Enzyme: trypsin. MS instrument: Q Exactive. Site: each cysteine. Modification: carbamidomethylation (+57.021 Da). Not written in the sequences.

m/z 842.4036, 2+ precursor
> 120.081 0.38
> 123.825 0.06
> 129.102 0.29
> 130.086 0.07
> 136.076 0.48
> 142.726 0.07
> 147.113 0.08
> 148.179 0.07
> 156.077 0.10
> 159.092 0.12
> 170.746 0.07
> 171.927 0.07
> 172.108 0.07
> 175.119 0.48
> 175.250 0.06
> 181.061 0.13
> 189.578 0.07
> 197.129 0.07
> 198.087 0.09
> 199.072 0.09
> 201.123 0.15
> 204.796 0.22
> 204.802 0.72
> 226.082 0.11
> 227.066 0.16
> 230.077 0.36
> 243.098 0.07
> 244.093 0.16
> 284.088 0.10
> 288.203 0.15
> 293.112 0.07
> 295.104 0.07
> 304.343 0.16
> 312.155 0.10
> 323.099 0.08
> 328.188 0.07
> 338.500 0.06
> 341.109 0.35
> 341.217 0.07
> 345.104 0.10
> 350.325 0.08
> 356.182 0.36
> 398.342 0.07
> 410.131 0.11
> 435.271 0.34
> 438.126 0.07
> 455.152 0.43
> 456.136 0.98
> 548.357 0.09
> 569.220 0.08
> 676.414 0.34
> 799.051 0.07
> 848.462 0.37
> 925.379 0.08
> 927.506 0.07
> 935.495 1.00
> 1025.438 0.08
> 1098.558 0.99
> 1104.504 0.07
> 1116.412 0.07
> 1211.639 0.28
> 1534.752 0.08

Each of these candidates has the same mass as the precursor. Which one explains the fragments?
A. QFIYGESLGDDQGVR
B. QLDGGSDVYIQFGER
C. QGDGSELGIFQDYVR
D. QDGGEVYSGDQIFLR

Answer: D

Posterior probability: 99%
Peak annotations: 120.081: Imm-F; 136.076: Imm-Y; 175.119: y1+; 226.082: b2-H2O+; 227.066: b2-NH3+; 230.077: int. DGG; 244.093: b2+; 284.088: b3-NH3+; 288.203: y2+; 341.109: b4-NH3+; 435.271: y3+; 548.357: y4+; 569.220: b6-NH3+; 676.414: y5+; 848.462: y7+; 935.495: y8+; 1098.558: y9+